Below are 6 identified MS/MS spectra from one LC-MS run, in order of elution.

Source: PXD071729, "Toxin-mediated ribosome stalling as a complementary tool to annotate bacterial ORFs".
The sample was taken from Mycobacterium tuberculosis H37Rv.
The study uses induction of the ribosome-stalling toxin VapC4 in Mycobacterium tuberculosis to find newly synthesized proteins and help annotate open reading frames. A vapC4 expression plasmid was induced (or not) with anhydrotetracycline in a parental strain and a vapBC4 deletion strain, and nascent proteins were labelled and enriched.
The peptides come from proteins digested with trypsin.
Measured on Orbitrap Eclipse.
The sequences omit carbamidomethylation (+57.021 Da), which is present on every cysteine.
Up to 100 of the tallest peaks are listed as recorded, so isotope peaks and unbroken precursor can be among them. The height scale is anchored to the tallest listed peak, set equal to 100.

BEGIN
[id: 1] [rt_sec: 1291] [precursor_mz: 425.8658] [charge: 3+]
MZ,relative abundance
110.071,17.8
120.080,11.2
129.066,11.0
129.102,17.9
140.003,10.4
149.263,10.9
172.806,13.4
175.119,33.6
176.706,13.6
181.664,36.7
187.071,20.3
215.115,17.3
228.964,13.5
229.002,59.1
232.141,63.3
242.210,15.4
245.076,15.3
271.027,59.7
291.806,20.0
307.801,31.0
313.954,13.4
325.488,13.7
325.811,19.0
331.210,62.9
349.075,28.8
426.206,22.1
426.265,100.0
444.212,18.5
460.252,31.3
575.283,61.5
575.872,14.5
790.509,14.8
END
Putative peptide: KEGEAGEDEVGR
Confidence: 0.99
Alternative assignments: n/a
Modified residues: none
Theoretical neutral mass: 1274.5739 Da
Explained peaks: 175.119 y1, 215.115 y2-NH3, 232.141 y2, 331.210 y3, 444.212 b4, 460.252 y4, 575.283 y5

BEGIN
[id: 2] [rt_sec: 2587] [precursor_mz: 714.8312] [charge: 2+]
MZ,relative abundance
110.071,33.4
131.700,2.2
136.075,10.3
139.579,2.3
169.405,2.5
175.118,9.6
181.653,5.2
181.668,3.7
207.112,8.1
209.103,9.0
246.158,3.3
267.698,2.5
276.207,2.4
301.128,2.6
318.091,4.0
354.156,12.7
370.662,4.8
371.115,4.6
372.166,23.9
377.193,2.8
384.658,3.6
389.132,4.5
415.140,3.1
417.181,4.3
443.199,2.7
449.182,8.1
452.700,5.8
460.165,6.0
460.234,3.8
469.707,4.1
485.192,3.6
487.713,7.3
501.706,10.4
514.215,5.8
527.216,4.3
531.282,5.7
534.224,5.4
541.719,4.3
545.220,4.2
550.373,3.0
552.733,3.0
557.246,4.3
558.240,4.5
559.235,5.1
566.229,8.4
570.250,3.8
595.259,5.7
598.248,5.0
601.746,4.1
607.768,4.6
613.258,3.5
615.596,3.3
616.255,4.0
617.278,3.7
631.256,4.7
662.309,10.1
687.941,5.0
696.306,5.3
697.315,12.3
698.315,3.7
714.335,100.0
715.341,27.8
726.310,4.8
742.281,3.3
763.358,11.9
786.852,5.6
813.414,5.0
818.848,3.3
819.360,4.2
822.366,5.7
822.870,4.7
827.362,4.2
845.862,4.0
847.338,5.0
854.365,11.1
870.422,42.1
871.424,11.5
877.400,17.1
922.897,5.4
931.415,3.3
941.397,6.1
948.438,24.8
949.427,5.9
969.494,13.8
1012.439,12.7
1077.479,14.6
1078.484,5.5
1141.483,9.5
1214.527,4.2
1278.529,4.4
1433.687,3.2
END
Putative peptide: ASDDAVGVPPACGGR
Confidence: 0.90
Alternative assignments: n/a
Modified residues: only the fixed ones
Theoretical neutral mass: 1427.6463 Da
Explained peaks: 175.118 y1, 371.115 b4-H2O, 389.132 b4, 460.165 b5, 559.235 b6, 598.248 b7-H2O, 616.255 b7, 617.278 y6, 697.315 b8-H2O, 698.315 b8-H2O M+1, 870.422 y9, 871.424 y9 M+1, 969.494 y10
Probably mixed in: AYHAM(ox)SSTHEANTMAM(ox)MAR, 3+, precursor 714.97. Ions: 372.166 b3, 377.193 y3, 443.199 b4, 726.310 y6, 941.397 y8, 1012.439 y9, 1141.483 y10, 1278.529 y11

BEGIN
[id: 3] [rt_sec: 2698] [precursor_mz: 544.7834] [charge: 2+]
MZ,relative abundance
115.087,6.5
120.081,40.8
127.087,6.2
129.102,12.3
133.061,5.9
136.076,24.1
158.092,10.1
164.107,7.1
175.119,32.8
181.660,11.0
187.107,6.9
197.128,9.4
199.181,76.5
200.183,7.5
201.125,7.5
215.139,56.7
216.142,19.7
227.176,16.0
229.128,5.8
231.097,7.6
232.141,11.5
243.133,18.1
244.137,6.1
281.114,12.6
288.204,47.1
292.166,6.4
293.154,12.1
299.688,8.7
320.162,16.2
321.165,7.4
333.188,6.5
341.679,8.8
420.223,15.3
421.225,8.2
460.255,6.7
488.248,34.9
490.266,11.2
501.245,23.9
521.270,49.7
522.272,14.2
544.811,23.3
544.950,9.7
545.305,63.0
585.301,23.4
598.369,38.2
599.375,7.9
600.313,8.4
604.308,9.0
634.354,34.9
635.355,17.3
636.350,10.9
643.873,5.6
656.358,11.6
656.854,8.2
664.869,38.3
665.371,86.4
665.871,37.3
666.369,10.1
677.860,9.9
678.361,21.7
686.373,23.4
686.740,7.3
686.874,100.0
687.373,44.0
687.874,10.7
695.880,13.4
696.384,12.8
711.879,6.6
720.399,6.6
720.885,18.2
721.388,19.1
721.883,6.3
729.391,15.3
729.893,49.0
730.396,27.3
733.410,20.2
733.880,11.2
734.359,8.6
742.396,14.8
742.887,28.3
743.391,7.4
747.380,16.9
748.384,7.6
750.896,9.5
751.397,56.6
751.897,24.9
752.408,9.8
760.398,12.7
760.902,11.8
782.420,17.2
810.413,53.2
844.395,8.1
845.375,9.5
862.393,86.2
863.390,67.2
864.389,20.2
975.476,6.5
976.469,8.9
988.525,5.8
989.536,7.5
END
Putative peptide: LIEENSDLR
Confidence: 0.99
Alternative assignments: n/a
Modified residues: none
Theoretical neutral mass: 1087.5510 Da
Explained peaks: 158.092 y1-NH3, 175.119 y1, 199.181 a2, 200.183 a2 M+1, 227.176 b2, 288.204 y2, 490.266 y4, 604.308 y5, 862.393 y7, 863.390 y7 M+1, 864.389 y7 M+2, 975.476 y8

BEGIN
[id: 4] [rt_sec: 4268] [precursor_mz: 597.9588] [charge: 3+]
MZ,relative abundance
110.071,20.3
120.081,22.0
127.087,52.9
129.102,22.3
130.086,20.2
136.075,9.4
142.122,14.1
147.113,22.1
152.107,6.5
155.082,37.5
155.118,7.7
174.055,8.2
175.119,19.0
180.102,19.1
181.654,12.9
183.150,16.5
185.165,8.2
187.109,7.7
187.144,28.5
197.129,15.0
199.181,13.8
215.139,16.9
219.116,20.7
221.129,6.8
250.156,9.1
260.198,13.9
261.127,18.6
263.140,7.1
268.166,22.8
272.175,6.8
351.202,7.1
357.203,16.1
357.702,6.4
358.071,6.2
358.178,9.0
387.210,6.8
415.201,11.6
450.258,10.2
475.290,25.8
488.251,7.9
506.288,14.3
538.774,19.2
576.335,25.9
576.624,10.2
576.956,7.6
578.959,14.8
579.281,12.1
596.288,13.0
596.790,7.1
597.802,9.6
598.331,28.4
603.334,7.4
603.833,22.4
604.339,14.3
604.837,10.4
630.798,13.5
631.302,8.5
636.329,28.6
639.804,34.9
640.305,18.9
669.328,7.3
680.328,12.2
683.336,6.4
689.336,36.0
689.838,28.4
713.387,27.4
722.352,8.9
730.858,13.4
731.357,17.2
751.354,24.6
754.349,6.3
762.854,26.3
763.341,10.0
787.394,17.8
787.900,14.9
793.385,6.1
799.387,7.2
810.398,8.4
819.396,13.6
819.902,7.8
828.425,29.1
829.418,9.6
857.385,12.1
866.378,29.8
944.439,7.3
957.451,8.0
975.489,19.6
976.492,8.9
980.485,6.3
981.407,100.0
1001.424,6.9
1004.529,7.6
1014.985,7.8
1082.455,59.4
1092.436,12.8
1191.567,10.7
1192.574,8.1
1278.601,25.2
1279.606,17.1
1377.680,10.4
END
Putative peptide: GPLM(ox)VSDTFDHTSQLK
Confidence: 0.99
Alternative assignments: n/a
Modified residues: oxidation on M4
Theoretical neutral mass: 1790.8509 Da
Explained peaks: 110.071 immonium H, 120.081 immonium F, 127.087 a2, 129.102 y1-H2O, 130.086 y1-NH3, 147.113 y1, 155.082 b2, 187.109 internal-VS, 250.156 b3-H2O, 260.198 y2, 261.127 internal-LM(ox), 268.166 b3, 351.202 b4-CH4SO, 357.203 y6++, 357.702 y6++ M+1, 358.178 internal-PLM(ox), 387.210 a4, 415.201 b4, 475.290 y4, 488.251 y8++, 538.774 y9++, 576.335 y5, 576.624 precursor-CH4SO+++, 576.956 precursor-CH4SO+++ M+1, 596.288 y10++, 596.790 y10++ M+1, 630.798 y11-H2O++, 631.302 y11-H2O++ M+1, 639.804 y11++, 640.305 y11++ M+1, 680.328 y12-H2O++, 689.336 y12++, 689.838 y12++ M+1, 713.387 y6, 730.858 y13-CH4SO++, 731.357 y13-CH4SO++ M+1, 754.349 y13-NH3++, 762.854 y13++, 787.394 y14-CH4SO++, 787.900 y14-CH4SO++ M+1, 819.396 y14++, 819.902 y14++ M+1, 828.425 y7, 975.489 y8, 976.492 y8 M+1, 1191.567 y10, 1192.574 y10 M+1, 1278.601 y11, 1279.606 y11 M+1, 1377.680 y12
Probably mixed in: LTDDDWQFR, 2+, precursor 598.27. Ions: 175.119 y1, 215.139 b2, 636.329 y4, 751.354 y5, 866.378 y6, 981.407 y7, 1082.455 y8

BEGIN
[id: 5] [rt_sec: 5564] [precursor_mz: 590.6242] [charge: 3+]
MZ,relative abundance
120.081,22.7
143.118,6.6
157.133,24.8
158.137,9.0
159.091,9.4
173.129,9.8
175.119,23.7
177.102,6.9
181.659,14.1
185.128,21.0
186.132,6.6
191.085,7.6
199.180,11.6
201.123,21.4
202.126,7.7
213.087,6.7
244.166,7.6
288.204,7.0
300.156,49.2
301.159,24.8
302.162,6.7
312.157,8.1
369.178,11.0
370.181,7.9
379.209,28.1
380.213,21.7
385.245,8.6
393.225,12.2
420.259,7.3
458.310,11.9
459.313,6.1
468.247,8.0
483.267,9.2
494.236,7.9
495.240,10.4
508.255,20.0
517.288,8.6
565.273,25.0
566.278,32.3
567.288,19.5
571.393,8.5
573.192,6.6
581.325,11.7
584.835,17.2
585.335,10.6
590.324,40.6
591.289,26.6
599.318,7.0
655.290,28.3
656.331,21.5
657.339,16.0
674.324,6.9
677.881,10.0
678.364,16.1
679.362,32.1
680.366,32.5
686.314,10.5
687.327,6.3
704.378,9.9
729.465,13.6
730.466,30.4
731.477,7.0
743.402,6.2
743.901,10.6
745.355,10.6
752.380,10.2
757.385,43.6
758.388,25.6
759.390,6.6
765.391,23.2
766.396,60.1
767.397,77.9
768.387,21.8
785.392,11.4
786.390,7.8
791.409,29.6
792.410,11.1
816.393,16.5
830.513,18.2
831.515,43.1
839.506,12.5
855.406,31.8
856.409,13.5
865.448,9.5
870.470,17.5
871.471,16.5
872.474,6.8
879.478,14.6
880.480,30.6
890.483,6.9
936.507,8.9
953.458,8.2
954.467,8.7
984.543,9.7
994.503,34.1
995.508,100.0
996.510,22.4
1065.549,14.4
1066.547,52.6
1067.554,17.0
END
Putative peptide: LLQM(ox)GDAAVSLM(ox)DAFR
Confidence: 0.90
Alternative assignments: n/a
Modified residues: oxidation on M4 and oxidation on M12
Theoretical neutral mass: 1768.8488 Da
Explained peaks: 120.081 immonium F, 175.119 y1, 199.180 a2, 393.225 y3, 508.255 y4, 591.289 y5-CH4SO, 655.290 y5, 674.324 b6, 704.378 y6-CH4SO, 745.355 b7, 791.409 y7-CH4SO, 792.410 y7-CH4SO M+1, 816.393 b8, 855.406 y7, 856.409 y7 M+1, 954.467 y8

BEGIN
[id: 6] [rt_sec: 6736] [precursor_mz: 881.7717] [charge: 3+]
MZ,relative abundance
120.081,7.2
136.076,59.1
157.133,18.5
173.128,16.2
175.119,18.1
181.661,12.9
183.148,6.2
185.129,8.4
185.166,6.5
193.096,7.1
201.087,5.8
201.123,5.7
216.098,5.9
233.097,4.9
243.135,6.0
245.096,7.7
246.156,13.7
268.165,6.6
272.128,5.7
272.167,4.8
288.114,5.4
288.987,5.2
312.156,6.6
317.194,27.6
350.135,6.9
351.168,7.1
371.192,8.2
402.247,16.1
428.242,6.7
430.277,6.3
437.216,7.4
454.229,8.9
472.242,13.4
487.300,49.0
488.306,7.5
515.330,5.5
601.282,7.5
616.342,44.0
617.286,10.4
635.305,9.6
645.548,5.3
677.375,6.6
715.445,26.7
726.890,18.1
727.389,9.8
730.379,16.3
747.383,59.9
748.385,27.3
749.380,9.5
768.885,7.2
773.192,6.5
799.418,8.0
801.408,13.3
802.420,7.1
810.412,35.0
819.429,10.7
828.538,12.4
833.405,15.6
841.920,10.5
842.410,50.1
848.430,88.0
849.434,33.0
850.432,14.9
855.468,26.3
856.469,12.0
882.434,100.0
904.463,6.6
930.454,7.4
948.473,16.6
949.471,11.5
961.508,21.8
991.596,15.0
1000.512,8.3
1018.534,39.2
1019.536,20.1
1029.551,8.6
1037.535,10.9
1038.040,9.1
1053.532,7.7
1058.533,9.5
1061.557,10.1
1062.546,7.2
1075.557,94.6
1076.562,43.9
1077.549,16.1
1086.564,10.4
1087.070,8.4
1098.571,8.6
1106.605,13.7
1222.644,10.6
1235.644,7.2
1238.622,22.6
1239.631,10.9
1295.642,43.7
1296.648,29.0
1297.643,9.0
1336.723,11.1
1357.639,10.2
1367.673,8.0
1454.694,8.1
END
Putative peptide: ALYDATLAELESAGYGGLTMEGIAAR
Confidence: 0.99
Alternative assignments: n/a
Modified residues: none
Theoretical neutral mass: 2642.2898 Da
Explained peaks: 136.076 immonium Y, 157.133 a2, 175.119 y1, 185.129 b2, 201.087 internal-AE, 216.098 internal-SAG, 233.097 internal-TM, 243.135 internal-EL, 246.156 y2, 317.194 y3, 350.135 internal-YDA, 371.192 internal-EGIA, 430.277 y4, 487.300 y5, 488.306 y5 M+1, 616.342 y6, 635.305 b6, 730.379 b7-H2O, 747.383 y7, 748.385 y7 M+1, 801.408 b8-H2O, 819.429 b8, 848.430 y8, 849.434 y8 M+1, 850.432 y8 M+2, 930.454 b9-H2O, 948.473 b9, 949.471 b9 M+1, 961.508 y9, 1018.534 y10, 1019.536 y10 M+1, 1058.533 y11-NH3, 1061.557 b10, 1075.557 y11, 1076.562 y11 M+1, 1238.622 y12, 1239.631 y12 M+1, 1295.642 y13, 1296.648 y13 M+1, 1297.643 y13 M+2